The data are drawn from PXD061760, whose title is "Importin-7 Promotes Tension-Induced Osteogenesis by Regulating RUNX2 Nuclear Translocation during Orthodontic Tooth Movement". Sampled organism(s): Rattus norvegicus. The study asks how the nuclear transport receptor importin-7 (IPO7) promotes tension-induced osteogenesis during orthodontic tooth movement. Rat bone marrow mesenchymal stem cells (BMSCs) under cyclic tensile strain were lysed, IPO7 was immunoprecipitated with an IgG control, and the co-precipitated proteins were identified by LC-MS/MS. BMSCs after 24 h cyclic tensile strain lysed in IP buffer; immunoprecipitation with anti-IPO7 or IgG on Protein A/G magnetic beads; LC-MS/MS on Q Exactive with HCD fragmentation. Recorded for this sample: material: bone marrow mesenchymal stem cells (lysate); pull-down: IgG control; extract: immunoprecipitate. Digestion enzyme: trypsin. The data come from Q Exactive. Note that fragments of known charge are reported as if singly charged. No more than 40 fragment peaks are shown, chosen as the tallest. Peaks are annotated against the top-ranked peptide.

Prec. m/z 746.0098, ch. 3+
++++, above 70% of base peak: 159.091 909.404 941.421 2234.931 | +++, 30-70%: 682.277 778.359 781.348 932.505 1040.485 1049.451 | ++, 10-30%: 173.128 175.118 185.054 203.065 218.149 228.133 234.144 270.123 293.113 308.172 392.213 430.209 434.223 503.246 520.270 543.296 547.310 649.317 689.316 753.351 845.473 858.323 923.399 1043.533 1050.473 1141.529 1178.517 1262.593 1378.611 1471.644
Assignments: Imm-W (159.09); internal-SD-H2O (185.05); internal-SD (203.07); internal-VQ (228.13); y2+ (234.14); internal-YE (293.11); b3+ (308.17); y4+ (392.21); y5-NH3+ (503.25); y5+ (520.27); y6+ (649.32); b7+ (682.28); a8+ (753.35); y7+ (778.36); b8+ (781.35); b9+ (909.40); y8-H2O+ (923.40); y8+ (941.42); y9+ (1040.49); y10+ (1141.53); b11-H2O+ (1178.52)
Proposed sequence: VAHSDDGVQWTVYEEQGTSK
Probability correct: 99%
Theoretical neutral mass: 2235.0080 Da | Bond coverage: 12 of 19 | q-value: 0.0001 | Species: Rattus norvegicus | Precursor neutral mass: 2235.008 Da